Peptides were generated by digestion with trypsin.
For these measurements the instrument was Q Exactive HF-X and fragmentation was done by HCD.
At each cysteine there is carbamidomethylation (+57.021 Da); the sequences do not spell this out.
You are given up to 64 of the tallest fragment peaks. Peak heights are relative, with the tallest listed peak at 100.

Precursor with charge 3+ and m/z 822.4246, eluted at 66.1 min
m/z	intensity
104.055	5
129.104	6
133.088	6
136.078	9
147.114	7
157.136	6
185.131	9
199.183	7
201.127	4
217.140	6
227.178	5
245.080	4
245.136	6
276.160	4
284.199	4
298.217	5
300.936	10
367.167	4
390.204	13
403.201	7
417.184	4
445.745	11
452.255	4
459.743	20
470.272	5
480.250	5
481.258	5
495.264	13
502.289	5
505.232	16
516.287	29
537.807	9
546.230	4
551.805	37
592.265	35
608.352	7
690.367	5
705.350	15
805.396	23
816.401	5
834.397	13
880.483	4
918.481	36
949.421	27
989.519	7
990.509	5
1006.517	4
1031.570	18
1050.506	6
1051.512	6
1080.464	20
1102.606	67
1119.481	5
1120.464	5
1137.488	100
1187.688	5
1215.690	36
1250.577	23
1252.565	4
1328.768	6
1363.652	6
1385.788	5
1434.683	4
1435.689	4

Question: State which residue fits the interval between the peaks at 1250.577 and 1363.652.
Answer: Taking the difference yields 113.075, in agreement with leucine or isoleucine (L/I), residue mass 113.084.

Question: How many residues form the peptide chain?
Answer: Length: 21 residues.

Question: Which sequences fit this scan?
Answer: YRELQDIIAILGMDELSDNEK (0.99)

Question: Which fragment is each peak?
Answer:
  104.055 M immonium
  129.104 y1-H2O
  136.078 Y immonium
  147.114 y1
  157.136 internal IA-CO
  185.131 internal IA
  199.183 internal II-CO
  201.127 internal LS
  227.178 internal II
  245.080 internal DE
  276.160 y2
  284.199 internal ILG
  298.217 internal IIA
  390.204 y3
  403.201 b6(2+)
  417.184 internal LGMD
  459.743 b7(2+)
  505.232 y4
  516.287 b8(2+)
  551.805 b9(2+)
  592.265 y5
  608.352 b10(2+)
  690.367 b5
  705.350 y6
  805.396 b6
  834.397 y7
  918.481 b7
  949.421 y8
  1031.570 b8
  1080.464 y9
  1102.606 b9
  1119.481 y10-H2O
  1120.464 y10-NH3
  1137.488 y10
  1187.688 a10
  1215.690 b10
  1250.577 y11
  1328.768 b11
  1363.652 y12
  1385.788 b12

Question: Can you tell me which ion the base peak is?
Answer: The ion y10 accounts for m/z 1137.488: the last 10 residues (GMDELSDNEK), charge 1+.

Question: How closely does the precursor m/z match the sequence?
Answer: The calculated value is m/z 822.4125, and the resulting error is +14.8 ppm.

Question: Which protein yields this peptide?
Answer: ATP synthase subunit beta (atpD, A0AAW8R8P2, Carnobacterium divergens), residues 381 to 401.